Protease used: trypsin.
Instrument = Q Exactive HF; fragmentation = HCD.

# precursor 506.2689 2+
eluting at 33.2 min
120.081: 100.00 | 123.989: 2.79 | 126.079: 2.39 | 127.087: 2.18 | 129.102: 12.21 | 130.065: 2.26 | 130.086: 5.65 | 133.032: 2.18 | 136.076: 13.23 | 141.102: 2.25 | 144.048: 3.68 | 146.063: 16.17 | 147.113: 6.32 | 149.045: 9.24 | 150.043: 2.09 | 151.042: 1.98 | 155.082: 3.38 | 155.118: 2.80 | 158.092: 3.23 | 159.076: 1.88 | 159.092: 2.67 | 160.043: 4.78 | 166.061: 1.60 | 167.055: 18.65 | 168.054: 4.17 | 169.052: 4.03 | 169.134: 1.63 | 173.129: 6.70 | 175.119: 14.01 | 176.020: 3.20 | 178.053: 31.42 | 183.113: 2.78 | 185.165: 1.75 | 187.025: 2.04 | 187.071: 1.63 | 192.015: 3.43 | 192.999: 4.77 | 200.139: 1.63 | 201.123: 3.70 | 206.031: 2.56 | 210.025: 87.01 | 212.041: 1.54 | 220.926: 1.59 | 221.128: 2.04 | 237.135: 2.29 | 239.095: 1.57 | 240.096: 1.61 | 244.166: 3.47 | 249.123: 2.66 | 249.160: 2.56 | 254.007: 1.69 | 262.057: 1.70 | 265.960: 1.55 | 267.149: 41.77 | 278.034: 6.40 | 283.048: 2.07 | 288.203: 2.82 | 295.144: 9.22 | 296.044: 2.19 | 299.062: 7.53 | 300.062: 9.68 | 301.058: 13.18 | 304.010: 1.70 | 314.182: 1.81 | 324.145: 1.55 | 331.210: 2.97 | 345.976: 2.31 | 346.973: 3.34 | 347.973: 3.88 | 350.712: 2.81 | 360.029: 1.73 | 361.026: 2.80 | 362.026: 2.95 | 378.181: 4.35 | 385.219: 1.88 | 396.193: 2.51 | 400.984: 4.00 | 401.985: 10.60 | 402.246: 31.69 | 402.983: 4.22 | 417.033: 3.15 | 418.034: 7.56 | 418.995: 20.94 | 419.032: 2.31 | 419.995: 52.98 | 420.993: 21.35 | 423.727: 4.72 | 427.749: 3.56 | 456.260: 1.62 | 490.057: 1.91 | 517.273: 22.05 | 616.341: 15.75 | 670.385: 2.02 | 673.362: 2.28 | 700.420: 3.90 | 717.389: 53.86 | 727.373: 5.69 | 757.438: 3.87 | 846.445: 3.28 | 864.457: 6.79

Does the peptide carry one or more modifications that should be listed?
Modifications to report: none.

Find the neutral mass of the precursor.
Mass (neutral) 1010.523 Da, computed as (m/z − 1.00728) × 2.

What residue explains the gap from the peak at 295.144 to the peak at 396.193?
For a gap of 101.049, the match is threonine (T), with residue mass 101.048.

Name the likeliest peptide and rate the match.
FFTVDAGVR (almost certain)

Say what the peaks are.
y1 (175.119), y3 (331.210), y4 (402.246), y5 (517.273), y6 (616.341), y7 (717.389), y8 (864.457), b2 (295.144), b3 (396.193), y1-NH3 (158.092), y3-NH3 (314.182), y4-NH3 (385.219), y8-H2O (846.445), y8-H2O 2+ (423.727), b3-H2O (378.181), a2 (267.149), Imm-F (120.081)